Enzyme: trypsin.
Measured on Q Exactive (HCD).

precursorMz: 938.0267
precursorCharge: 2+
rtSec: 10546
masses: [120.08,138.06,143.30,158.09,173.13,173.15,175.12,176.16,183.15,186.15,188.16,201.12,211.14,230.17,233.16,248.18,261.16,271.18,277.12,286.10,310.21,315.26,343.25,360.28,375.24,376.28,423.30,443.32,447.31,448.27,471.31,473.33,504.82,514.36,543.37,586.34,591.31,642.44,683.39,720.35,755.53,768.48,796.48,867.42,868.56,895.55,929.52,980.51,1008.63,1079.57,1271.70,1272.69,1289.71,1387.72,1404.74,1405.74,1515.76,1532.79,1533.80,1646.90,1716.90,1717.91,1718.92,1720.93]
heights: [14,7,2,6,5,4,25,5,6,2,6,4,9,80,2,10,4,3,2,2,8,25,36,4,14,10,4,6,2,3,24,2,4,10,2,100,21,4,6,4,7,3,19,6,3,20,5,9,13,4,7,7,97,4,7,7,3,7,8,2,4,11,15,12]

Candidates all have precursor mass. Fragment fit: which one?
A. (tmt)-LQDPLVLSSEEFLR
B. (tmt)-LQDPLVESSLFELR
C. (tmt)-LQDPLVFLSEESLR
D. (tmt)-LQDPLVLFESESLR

It's D: (tmt)-LQDPLVLFESESLR. The b and y ion matches total 14 for A, 12 for B, 14 for C and 17 for D.

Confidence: 0.99
Annotated peaks:
120.08: immonium F
158.09: y1-NH3
173.13: internal SL-CO
175.12: y1
183.15: internal PL-CO
201.12: internal SL
211.14: internal PL
230.17: intact tag
233.16: internal LF-CO
261.16: internal LF
271.18: y2-NH3
277.12: internal FE
310.21: internal PLV
315.26: a1
343.25: b1
375.24: y3
423.30: internal PLVL
443.32: a2
471.31: b2
586.34: b3
591.31: y5
683.39: b4
720.35: y6
768.48: a5
796.48: b5
867.42: y7
895.55: b6
929.52: prec-NH3++
980.51: y8
1008.63: b7
1079.57: y9
1271.70: y11-H2O
1272.69: y11-NH3
1289.71: y11
1387.72: y12-NH3
1404.74: y12
1405.74: y12 M+1
1515.76: y13-NH3
1532.79: y13
1533.80: y13 M+1